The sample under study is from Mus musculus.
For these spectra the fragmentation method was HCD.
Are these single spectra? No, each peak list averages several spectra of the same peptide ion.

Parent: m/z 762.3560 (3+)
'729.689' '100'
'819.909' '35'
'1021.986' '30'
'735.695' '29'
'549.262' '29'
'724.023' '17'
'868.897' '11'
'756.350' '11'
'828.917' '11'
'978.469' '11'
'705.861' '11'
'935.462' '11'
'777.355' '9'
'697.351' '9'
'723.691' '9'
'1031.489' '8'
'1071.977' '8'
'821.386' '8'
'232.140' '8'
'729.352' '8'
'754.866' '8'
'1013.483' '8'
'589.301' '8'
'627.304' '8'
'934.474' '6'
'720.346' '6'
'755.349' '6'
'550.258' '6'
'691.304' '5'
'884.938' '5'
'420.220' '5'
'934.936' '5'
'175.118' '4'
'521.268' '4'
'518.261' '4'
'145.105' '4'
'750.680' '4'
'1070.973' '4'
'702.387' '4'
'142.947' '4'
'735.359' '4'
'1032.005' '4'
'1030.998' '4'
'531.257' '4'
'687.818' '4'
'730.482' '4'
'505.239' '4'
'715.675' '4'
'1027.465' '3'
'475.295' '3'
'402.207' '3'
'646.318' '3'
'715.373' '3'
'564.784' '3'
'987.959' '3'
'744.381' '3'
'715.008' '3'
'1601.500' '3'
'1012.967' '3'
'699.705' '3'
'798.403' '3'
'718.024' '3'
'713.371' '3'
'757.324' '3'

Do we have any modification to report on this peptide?
Yes, an iTRAQ 4-plex tag on the N-terminus, phosphorylation on S11 and carbamidomethylation on C18.

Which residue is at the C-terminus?
Arginine, R.

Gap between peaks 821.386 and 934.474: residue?
The gap is 113.088, which matches leucine or isoleucine (L/I), residue mass 113.084.

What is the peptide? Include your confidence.
[iTRAQ4plex]-SSTEPMPPRGS[Phospho]LTGVQTC[Carbamidomethyl]R, 99%

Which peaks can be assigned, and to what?
145.105 (tag ion), 175.118 (y1+), 232.140 (b1+), 402.207 (b3-H2O+), 420.220 (b3+), 521.268 (a4+), 531.257 (b4-H2O+), 549.262 (b4+), 550.258 (b4+ isotope), 627.304 (b11-H3PO4++), 646.318 (b5+), 705.861 (y13-H3PO4++), 720.346 (y6+), 729.689 (parent-H3PO4+++), 754.866 (y13++), 756.350 (parent-H2O+++), 777.355 (b6+), 819.909 (y15-H3PO4++), 821.386 (y7+), 868.897 (y15++), 934.474 (y8+), 934.936 (y17-H3PO4++), 978.469 (y18-H3PO4++), 1027.465 (y18++)

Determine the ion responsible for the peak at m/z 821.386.
That peak, m/z 821.386, is y7+: the last 7 residues (TGVQTCR), charge 1+.

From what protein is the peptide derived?
Endosialin (Cd248, Q91V98), residues 744 to 762.

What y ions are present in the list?
y1, y6, y7, y8, y13, y15 and y18.